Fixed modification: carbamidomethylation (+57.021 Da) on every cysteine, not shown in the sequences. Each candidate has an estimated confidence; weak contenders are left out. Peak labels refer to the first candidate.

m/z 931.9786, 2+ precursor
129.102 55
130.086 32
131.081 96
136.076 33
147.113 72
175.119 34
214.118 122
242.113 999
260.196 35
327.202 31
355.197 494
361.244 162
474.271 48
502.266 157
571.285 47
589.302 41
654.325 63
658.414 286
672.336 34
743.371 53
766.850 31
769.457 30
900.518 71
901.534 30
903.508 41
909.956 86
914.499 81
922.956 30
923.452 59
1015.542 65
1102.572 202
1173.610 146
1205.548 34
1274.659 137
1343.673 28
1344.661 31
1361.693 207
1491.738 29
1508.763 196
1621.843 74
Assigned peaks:
m/z 147.113: y1
m/z 260.196: y2
m/z 361.244: y3
m/z 658.414: y6
m/z 900.518: y8
m/z 1015.542: y9
m/z 1102.572: y10
m/z 1173.610: y11
m/z 1274.659: y12
m/z 1361.693: y13
m/z 1508.763: y14
m/z 1621.843: y15
m/z 242.113: b2
m/z 355.197: b3
m/z 502.266: b4
m/z 589.302: b5
m/z 1205.548: b11
m/z 129.102: y1-H2O
m/z 130.086: y1-NH3
m/z 1343.673: y13-H2O
m/z 1344.661: y13-NH3
m/z 1491.738: y14-NH3
m/z 571.285: b5-H2O
m/z 672.336: b6-H2O
m/z 743.371: b7-H2O
m/z 214.118: a2
m/z 327.202: a3
m/z 474.271: a4
Proposed peptide: [+26.0157]-SQIFSTASDNQPTVTIK
Est. probability: 80%
Not ruled out: none found
Precursor neutral mass: 1861.943 Da

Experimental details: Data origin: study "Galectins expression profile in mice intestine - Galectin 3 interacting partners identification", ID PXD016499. The sample derives from Mus musculus. Sample conditions: strain: C57BL/6; material: jejunum enterocytes. Proteins were cut into peptides with trypsin. Fragmentation mode: HCD.